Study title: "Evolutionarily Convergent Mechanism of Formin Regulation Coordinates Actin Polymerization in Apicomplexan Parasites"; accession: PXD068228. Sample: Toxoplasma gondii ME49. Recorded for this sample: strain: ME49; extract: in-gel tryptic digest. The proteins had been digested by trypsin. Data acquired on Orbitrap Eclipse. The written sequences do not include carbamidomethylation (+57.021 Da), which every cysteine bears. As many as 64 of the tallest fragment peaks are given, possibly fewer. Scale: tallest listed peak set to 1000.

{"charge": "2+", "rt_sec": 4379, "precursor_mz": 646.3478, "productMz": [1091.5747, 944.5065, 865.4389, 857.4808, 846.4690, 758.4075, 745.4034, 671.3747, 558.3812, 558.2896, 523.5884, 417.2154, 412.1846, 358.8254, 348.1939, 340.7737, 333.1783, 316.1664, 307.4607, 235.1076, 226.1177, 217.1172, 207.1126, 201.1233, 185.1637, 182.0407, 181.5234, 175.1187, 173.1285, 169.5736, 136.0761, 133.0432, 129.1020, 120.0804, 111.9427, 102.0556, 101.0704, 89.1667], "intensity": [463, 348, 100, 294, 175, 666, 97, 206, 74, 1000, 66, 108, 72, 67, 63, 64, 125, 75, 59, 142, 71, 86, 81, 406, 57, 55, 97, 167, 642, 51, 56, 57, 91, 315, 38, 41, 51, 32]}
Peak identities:
m/z 558.2896: y5
m/z 758.4075: y7
m/z 173.1285: a2
m/z 1091.5747: y10
m/z 201.1233: b2
m/z 944.5065: y9
m/z 120.0804: imm F
m/z 857.4808: y8
m/z 671.3747: y6
m/z 235.1076: int FS
m/z 333.1783: y3
m/z 417.2154: b4-18
m/z 129.1020: y1-18
m/z 207.1126: int FS-28
m/z 412.1846: int PQGE
m/z 226.1177: int PQ
m/z 348.1939: b3
m/z 101.0704: imm Q
m/z 102.0556: imm E
Suggested sequence: SIFSVSLPQGEK
How sure: secure, 99%
Bond coverage: 7 of 11
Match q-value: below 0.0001
From protein: Sel1 repeat-containing protein (TGME49_254490, S8F782)
Residues: 627-638
Neutral mass: 1290.681 Da
Residues whose order the peaks leave open: S1-I2, P8-Q9, G10-K12